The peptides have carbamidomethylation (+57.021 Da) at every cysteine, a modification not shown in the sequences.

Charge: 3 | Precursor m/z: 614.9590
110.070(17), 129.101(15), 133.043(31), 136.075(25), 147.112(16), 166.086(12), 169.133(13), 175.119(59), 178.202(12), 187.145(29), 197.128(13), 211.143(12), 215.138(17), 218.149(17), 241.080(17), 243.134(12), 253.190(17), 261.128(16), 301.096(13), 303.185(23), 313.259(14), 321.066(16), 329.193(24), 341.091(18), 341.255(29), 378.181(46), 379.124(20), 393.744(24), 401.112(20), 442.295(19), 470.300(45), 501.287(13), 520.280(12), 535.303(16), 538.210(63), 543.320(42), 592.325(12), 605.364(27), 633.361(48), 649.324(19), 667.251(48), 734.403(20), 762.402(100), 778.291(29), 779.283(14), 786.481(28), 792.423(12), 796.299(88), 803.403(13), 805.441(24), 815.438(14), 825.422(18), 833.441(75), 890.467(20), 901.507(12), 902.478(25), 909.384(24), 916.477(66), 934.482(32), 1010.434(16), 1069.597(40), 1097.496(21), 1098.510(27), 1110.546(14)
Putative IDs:
- LAK(me2)EYEATLEECCAK [high]
Modified residues: dimethylation on K3; Chemical formula: C78H127N19O28S2; Monoisotopic mass: 1841.8539 Da; Precursor mass error: +0.7 ppm; Intensity explained: 61%; Backbone bonds with an ion: 12 of 14; Source protein: Albumin (ALB, P02769); Residues: 372-386; Order not fixed by the main ion series: L1-K3
Explained peaks: 129.101 [y1-H2O] | 133.043 [Imm-C(cam)] | 136.075 [Imm-Y] | 147.112 [y1] | 187.145 [internal TL-CO] | 197.128 [internal TL-H2O] | 215.138 [internal TL] | 218.149 [y2] | 243.134 [internal LE] | 313.259 [a3] | 321.066 [internal CC] | 341.255 [b3] | 378.181 [y3] | 470.300 [b4] | 520.280 [internal AK(me2)EY] | 538.210 [y4] | 605.364 [a5] | 633.361 [b5] | 667.251 [y5] | 734.403 [a6] | 762.402 [b6] | 778.291 [y6-H2O] | 779.283 [y6-NH3] | 796.299 [y6] | 805.441 [a7] | 815.438 [b7-H2O] | 833.441 [b7] | 909.384 [y7] | 916.477 [b8-H2O] | 934.482 [b8] | 1010.434 [y8]

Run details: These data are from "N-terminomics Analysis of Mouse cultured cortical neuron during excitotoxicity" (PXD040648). Species: Mus musculus. The sample: strain: C57BL/6; material: primary cortical neurons (embryonic, 7 days in vitro); medium: neurobasal medium with B27; extract: N-terminal peptide enrichment (TAILS); fraction: fraction 2. Digested with trypsin. Mass spectrometer LTQ Orbitrap, fragmentation HCD.